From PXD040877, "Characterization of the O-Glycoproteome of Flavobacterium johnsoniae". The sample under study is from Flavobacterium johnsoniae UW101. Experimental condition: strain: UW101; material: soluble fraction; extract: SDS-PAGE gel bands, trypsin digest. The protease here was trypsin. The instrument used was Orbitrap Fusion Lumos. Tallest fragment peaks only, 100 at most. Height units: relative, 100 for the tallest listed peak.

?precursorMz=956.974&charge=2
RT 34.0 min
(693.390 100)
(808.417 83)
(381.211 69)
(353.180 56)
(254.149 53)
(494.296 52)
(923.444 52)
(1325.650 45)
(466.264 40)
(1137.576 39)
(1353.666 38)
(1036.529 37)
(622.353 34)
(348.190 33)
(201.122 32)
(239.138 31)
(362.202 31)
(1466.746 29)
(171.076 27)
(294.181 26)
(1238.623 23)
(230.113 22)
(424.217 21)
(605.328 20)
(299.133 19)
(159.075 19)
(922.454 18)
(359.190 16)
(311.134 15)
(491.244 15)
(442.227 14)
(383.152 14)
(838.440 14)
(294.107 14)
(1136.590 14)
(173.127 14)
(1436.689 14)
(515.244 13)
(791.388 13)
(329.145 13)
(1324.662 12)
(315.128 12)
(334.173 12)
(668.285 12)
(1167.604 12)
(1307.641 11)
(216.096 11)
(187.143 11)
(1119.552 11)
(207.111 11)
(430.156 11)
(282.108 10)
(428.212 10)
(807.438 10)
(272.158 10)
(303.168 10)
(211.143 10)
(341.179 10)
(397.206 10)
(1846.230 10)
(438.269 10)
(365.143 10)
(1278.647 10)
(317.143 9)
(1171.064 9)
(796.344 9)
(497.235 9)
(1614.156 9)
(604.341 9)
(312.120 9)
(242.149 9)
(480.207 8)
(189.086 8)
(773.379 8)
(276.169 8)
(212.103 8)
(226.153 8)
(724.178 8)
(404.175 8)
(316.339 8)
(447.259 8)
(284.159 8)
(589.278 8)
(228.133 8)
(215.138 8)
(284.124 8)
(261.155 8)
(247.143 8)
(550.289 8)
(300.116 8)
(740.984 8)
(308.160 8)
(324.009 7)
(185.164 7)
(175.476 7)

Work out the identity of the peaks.
294.181 is y2; 381.211 is y3; 494.296 is y4; 622.353 is y5; 693.390 is y6; 808.417 is y7; 923.444 is y8; 1036.529 is y9; 1137.576 is y10; 1238.623 is y11; 1325.650 is y12; 159.075 is b2; 272.158 is b3; 359.190 is b4; 276.169 is y2-H2O; 604.341 is y5-H2O; 605.328 is y5-NH3; 791.388 is y7-NH3; 1119.552 is y10-H2O; 1307.641 is y12-H2O; 1436.689 is y13-NH3; 254.149 is b3-H2O; 341.179 is b4-H2O; 442.227 is b5-H2O; 171.076 is int ST-H2O; 173.127 is int IS-CO; 187.143 is int TI-CO; 189.086 is int ST; 201.122 is int IS; 212.103 is int TQ-H2O; 215.138 is int TI; 216.096 is int QS; 230.113 is int TQ; 242.149 is int QL; 299.133 is int STQ-H2O; 315.128 is int N[+0.9840]AQ; 317.143 is int STQ; 348.190 is int LSF; 404.175 is int STQS; 428.212 is int N[+0.9840]AQL; 430.156 is int DN[+0.9840]AQ

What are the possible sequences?
GTISTQSTTLDN[+0.9840]AQLSFK, 0.99

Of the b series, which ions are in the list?
b2, b3 and b4.

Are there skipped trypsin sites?
No missed sites.

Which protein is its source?
OsmC family protein (Fjoh_2586, A5FGQ2), residues 20 to 37; it is shared, with other genes numbering 1.

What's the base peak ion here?
The m/z 693.390 peak is y6, meaning the last 6 residues (AQLSFK), charge 1+.